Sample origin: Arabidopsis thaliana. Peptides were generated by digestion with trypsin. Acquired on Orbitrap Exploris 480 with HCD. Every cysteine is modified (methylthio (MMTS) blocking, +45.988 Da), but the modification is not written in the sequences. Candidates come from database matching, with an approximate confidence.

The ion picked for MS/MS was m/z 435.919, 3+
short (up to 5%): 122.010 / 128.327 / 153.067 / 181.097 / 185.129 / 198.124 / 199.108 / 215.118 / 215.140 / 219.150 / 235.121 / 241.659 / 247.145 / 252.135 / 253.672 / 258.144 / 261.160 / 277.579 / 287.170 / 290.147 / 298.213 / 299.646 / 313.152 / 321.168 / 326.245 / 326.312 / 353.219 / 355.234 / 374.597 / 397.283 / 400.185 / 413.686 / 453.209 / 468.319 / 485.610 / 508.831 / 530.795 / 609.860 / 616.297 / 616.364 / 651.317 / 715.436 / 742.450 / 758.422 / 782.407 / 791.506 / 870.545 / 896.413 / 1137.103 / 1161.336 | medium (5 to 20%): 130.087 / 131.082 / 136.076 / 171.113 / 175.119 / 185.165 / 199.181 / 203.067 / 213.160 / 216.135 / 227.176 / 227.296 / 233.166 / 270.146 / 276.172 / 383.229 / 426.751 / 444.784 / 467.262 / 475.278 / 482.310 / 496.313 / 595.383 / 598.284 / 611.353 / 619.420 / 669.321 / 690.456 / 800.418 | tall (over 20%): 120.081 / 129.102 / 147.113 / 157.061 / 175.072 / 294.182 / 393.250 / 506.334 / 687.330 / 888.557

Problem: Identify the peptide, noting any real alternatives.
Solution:
#1 SDSKPTALLVFK (prob. 0.99)

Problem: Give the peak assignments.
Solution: 129.102 is y1-H2O, 294.182 is y2, 147.113 is y1, 888.557 is y8, 506.334 is y4, 120.081 is F immonium, 393.250 is y3, 175.072 is a2, 687.330 is b7, 216.135 is internal SK, 203.067 is b2, 130.087 is y1-NH3, 669.321 is b7-H2O, 619.420 is y5, 383.229 is internal PTAL, 270.146 is internal PTA, 690.456 is y6, 199.181 is internal LL-CO, 496.313 is internal PTALL, 227.176 is internal LL, 444.784 is y8(2+), 213.160 is internal LV, 185.165 is internal LV-CO, 800.418 is b8, 595.383 is internal PTALLV, 276.172 is y2-H2O, 598.284 is b6-H2O, 171.113 is internal PT-CO, 791.506 is y7, 298.213 is internal ALL, 219.150 is internal VF-CO, 199.108 is internal PT, 616.297 is b6, 198.124 is internal SK-H2O, 252.135 is internal PTA-H2O, 870.545 is y8-H2O, 609.860 is y11(2+), 782.407 is b8-H2O, 326.245 is internal LLV, 185.129 is internal AL, 397.283 is internal ALLV, 508.831 is y9(2+), 181.097 is internal PT-H2O, 247.145 is internal VF, 400.185 is b4-H2O, 299.646 is b6-H2O(2+), 253.672 is y4(2+)

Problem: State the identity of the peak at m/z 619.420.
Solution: It is y5 at m/z 619.420: the last 5 residues (LLVFK), charge 1+.

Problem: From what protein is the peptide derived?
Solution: Subtilisin-like protease SBT1.8 (SBT1.8, Q9ZUF6), residues 457 to 468 (shared; other genes: 1).